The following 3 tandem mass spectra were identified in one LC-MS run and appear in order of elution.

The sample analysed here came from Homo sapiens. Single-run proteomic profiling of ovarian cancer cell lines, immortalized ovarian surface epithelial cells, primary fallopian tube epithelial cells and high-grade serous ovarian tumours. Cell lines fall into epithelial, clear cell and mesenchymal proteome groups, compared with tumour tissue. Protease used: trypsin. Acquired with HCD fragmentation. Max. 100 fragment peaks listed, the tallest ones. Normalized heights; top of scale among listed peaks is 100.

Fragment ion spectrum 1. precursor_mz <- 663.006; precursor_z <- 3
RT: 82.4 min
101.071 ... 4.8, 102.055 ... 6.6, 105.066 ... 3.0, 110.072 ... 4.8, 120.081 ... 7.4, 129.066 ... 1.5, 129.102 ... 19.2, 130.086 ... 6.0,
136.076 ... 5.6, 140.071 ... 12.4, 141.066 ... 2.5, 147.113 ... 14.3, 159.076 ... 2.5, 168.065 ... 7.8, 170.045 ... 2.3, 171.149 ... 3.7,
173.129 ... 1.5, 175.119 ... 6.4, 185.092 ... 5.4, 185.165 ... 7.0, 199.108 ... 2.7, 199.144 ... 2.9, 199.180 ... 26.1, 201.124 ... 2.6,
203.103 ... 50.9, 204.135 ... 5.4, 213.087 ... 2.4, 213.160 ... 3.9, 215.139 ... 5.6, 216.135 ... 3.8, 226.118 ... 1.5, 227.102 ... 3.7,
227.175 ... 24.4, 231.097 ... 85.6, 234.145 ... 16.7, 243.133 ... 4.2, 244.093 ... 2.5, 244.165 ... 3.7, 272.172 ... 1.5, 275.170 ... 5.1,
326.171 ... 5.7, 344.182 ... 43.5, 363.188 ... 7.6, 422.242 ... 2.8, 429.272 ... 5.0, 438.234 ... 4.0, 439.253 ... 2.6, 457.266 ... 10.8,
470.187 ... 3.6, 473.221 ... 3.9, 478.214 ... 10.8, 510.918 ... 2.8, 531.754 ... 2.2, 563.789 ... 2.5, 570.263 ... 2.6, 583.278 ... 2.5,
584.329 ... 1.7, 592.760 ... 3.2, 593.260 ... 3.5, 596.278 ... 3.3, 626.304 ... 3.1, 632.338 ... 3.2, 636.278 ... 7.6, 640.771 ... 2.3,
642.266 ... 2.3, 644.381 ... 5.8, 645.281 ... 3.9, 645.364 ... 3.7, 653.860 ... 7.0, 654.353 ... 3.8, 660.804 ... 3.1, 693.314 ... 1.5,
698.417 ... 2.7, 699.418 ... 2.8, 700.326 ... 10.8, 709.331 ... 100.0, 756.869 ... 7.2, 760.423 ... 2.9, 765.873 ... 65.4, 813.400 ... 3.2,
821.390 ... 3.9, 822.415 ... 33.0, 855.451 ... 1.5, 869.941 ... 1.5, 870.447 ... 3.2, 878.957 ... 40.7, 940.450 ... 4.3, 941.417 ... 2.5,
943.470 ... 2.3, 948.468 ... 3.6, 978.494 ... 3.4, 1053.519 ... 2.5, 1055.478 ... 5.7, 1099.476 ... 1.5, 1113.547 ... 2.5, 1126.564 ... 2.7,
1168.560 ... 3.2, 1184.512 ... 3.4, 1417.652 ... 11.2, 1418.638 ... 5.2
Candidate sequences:
#1 TELILPEQDRKADDESK	99%
Theoretical neutral mass: 1985.9906 Da
Intensity explained: 75%
Protein's organism: Homo sapiens
Observed mass: 1985.996 Da
Residues the ladder does not order: Q8-D9, R10-D13
Marked peaks: immonium Q (101.071); immonium E (102.055); y1-H2O (129.102); y1-NH3 (130.086); y1 (147.113); int PE-CO (199.108); int LI-CO (199.180); a2 (203.103); b2-H2O (213.087); int EL-CO (215.139); y2-H2O (216.135); int PE (227.102); int LI (227.175); b2 (231.097); y2 (234.145); int EL (243.133); int QD (244.093); b3-H2O (326.171); b3 (344.182); y3 (363.188); a4 (429.272); b4-H2O (439.253); b4 (457.266); int PEQD (470.187); y4 (478.214); y10²⁺ (596.278); b11-NH3²⁺ (653.860); y11²⁺ (660.804); y12-H2O²⁺ (700.326); y12²⁺ (709.331); y13-H2O²⁺ (756.869); y13²⁺ (765.873); y14²⁺ (822.415); y15-NH3²⁺ (870.447); y15²⁺ (878.957); y16²⁺ (943.470); y8 (948.468); y12 (1417.652)

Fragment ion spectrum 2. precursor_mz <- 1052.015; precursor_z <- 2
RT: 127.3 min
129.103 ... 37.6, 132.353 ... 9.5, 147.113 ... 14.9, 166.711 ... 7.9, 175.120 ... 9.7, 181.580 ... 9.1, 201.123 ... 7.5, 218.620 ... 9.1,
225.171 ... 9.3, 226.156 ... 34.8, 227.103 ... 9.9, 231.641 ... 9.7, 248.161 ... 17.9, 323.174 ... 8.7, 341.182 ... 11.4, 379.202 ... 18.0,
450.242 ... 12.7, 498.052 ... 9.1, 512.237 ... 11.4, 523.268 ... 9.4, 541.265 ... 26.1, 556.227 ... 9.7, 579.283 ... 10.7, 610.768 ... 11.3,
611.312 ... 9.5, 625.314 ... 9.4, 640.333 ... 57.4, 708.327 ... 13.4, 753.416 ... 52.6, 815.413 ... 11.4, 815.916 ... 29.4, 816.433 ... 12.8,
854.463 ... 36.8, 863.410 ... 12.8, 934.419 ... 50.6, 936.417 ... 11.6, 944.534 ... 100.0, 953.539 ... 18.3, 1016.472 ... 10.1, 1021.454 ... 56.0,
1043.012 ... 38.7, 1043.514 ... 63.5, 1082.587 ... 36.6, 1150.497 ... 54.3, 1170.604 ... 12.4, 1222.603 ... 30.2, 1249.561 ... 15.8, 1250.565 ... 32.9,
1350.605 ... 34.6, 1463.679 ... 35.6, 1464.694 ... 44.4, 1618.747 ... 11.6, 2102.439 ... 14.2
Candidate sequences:
#1 KPDAEVLTVESPEEEAMTK	99%
Theoretical neutral mass: 2102.0089 Da
Intensity explained: 62%
Protein's organism: Homo sapiens
Observed mass: 2102.015 Da
Residues the ladder does not order: K1-P2, A4-E5, P12-E13
Marked peaks: y1-H2O (129.103); y1 (147.113); int TV (201.123); b2 (226.156); int PE (227.103); y2 (248.161); b3-H2O (323.174); b3 (341.182); y3 (379.202); y4 (450.242); int PDAEV (512.237); b5 (541.265); int PEEEA (556.227); y5 (579.283); b12-NH3²⁺ (625.314); b6 (640.333); y6 (708.327); b7 (753.416); b8 (854.463); y8 (934.419); b9 (953.539); y9 (1021.454); p-H2O²⁺ (1043.012); p-NH3²⁺ (1043.514); b10 (1082.587); y10 (1150.497); y11 (1249.561); y12 (1350.605)

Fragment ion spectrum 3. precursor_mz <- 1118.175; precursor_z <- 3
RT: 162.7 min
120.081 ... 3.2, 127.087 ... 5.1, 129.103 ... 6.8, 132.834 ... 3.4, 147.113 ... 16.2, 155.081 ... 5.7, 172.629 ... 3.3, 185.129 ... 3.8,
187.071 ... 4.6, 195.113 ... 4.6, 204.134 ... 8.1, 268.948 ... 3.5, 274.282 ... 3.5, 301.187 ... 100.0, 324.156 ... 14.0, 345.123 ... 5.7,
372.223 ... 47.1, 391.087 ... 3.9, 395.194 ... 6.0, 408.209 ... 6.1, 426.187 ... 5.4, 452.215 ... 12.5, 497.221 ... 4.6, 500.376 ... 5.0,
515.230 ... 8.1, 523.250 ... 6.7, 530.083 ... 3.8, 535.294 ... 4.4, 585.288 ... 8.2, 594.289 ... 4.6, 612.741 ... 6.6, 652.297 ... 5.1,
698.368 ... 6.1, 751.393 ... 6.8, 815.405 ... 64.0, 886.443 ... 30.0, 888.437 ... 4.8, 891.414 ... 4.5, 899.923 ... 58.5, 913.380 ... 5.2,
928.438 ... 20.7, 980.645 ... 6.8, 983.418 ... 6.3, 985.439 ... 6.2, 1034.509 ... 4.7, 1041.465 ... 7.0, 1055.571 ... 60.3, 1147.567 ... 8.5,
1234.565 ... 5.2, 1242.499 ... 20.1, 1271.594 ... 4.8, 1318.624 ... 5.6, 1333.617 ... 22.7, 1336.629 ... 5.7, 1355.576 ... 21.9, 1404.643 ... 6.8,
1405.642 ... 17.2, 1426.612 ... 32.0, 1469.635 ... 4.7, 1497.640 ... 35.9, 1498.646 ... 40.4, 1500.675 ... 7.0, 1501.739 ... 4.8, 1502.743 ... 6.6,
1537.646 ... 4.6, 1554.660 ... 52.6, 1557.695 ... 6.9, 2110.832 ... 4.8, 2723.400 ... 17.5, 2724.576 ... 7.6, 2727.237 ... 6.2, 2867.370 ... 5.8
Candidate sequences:
#1 (pyro)-QDPGTDRTEDSGLAAGPPEAAGENFAPC(cam)SVAPGK	90%
Theoretical neutral mass: 3351.4950 Da
Intensity explained: 70%
Protein's organism: Homo sapiens
Observed mass: 3351.503 Da
Residues the ladder does not order: Q1-E9, D10-G12, P17-A20, G22-E23, N24-F25, P27-V30
Marked peaks: immonium F (120.081); int PG-CO (127.087); y1-H2O (129.103); y1 (147.113); int PG (155.081); int LA (185.129); int GE (187.071); int PP (195.113); y2 (204.134); y3 (301.187); int PPE (324.156); int PC(cam)S (345.123); y4 (372.223); int PPEA (395.194); y8²⁺ (408.209); int PC(cam)SVA (515.230); int PPEAAG (523.250); b12-H2O²⁺ (612.741); y8 (815.405); y9 (886.443); y18-NH3²⁺ (891.414); y18²⁺ (899.923); y19²⁺ (928.438); b9 (983.418); y11 (1147.567); b12 (1242.499); y13 (1333.617); b13 (1355.576); y14 (1404.643); b14 (1426.612); b15 (1497.640); b15 13C (1498.646); b16-NH3 (1537.646); b16 (1554.660)